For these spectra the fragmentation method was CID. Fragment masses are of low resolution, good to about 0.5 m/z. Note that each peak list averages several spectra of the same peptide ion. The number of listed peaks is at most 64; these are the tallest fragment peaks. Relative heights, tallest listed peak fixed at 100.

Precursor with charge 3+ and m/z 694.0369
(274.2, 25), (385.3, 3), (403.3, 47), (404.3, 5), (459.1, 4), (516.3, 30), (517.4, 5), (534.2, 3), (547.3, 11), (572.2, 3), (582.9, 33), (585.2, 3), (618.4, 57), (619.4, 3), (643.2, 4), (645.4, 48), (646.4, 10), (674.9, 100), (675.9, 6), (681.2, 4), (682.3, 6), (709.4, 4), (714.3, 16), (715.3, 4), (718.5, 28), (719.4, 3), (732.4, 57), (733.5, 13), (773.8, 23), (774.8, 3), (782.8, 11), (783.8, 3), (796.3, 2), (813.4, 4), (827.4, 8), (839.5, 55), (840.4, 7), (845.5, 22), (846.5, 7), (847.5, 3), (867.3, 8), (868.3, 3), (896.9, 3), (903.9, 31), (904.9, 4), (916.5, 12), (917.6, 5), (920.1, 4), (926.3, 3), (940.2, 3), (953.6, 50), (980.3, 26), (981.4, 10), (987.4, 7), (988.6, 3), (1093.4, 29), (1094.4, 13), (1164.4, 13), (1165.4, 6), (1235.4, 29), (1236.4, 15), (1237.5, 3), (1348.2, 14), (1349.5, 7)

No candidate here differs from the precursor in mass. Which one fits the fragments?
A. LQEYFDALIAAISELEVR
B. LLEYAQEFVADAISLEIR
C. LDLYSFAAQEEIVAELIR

Best fit: A
Counting the matched b and y ions gives 20 for A, 8 for B and 2 for C.

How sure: 99%
Annotation: {"y2": 274.2, "y3": 403.3, "y4": 516.3, "y5": 645.4, "y6": 732.4, "y7": 845.5, "y8": 916.5, "y9": 987.4, "y12 2+": 643.2, "y16 2+": 920.1, "b4": 534.2, "b5": 681.2, "b6": 796.3, "b7": 867.3, "b8": 980.3, "b9": 1093.4, "b9 2+": 547.3, "b10": 1164.4, "b10 2+": 582.9, "b11": 1235.4, "b11 2+": 618.4, "b12 2+": 674.9, "b13 2+": 718.5, "b14 2+": 782.8, "b15 2+": 839.5, "b16 2+": 903.9, "b17 2+": 953.6, "y3-H2O": 385.3, "y6-H2O": 714.3, "y7-H2O": 827.4, "b13-H2O 2+": 709.4, "y14 2+ or b14-H2O 2+": 773.8, "y3 13C": 404.3, "y4 13C": 517.4, "y5 13C": 646.4, "y6 13C": 733.5, "y7 13C": 846.5, "b7 13C": 868.3, "y8 13C": 917.6, "b8 13C": 981.4, "y9 13C": 988.6, "b9 13C": 1094.4, "b10 13C": 1165.4, "b11 13C": 1236.4}